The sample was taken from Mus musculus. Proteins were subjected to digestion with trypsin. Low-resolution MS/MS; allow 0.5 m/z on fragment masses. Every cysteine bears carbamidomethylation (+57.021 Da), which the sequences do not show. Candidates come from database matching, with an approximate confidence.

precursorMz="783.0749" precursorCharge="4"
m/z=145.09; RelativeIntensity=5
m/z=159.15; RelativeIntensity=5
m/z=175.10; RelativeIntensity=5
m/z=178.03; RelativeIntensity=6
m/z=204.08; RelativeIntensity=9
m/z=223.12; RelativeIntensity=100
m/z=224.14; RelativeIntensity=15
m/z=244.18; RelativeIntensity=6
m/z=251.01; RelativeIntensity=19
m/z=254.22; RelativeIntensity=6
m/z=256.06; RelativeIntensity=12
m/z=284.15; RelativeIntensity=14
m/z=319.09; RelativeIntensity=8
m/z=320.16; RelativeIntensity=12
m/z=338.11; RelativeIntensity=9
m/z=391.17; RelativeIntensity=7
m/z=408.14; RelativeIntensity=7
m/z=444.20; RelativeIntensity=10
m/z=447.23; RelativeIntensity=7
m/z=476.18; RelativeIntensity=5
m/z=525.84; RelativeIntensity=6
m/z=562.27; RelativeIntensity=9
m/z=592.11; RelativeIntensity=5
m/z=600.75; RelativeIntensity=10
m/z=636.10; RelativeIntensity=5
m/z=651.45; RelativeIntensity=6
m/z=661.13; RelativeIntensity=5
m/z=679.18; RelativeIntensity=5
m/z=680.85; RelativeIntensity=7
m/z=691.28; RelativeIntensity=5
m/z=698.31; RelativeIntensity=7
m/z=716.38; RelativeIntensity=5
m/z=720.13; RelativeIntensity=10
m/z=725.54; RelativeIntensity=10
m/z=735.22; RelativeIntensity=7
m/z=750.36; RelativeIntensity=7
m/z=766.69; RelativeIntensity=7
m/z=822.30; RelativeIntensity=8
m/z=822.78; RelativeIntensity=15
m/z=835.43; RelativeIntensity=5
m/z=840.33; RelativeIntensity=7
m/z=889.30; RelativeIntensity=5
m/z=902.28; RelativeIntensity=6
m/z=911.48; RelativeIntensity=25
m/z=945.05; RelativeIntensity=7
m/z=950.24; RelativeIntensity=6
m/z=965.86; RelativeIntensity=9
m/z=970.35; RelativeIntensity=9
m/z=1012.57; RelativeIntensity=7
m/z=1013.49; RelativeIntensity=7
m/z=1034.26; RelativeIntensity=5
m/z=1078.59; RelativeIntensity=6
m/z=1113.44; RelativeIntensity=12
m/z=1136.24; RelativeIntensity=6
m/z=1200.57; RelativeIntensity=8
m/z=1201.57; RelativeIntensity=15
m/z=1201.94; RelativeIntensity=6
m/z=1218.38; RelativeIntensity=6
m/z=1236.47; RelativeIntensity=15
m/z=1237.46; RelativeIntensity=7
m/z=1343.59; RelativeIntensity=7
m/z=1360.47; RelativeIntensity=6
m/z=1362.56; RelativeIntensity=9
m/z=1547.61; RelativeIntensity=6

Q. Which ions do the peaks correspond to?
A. {"y2+": 204.08, "y3+": 319.09, "y4+": 447.23, "y5+": 562.27, "y7+": 840.33, "y8+": 911.48, "y9+": 1012.57, "y10+": 1113.44, "y11+": 1200.57, "y11++": 600.75, "y12+": 1360.47, "y12++": 680.85, "y14++": 822.78, "b2+": 251.01, "b3+": 338.11, "b17++": 965.86, "y12-NH3+": 1343.59, "b3-H2O+": 320.16, "b4-H2O+": 391.17, "a2+": 223.12, "b26-H2O+++ or b26-NH3+++": 970.35, "W immonium": 159.15}

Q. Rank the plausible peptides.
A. SYSACTTDGRNDGTPWCSTTADYDKDGK
How sure: 0.99

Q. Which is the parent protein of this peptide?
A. Matrix metalloproteinase-9 (Mmp9, P41245), residues 240 to 267.